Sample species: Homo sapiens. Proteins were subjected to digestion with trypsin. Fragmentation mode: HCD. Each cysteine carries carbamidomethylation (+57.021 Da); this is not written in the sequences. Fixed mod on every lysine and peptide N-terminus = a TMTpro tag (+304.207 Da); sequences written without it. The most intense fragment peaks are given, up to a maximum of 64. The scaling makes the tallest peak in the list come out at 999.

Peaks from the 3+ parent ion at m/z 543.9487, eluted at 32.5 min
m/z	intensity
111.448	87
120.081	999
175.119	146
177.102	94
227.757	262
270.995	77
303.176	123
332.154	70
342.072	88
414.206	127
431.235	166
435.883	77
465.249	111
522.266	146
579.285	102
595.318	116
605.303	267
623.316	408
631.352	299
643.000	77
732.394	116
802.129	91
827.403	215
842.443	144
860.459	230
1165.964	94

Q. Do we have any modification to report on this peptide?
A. Negative.

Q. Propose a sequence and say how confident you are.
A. {"CGTFGATSLQQR": 0.99}

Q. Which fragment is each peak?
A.
* 120.081 = imm. F
* 175.119 = y1
* 303.176 = y2
* 414.206 = y3-NH3
* 431.235 = y3
* 465.249 = b1
* 522.266 = b2
* 595.318 = a3
* 605.303 = b3-H2O
* 623.316 = b3
* 631.352 = y5
* 732.394 = y6
* 827.403 = b5
* 842.443 = y8-H2O
* 860.459 = y8

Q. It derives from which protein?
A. Dynein axonemal assembly factor 10 (DNAAF10, Q96MX6), residues 70 to 81.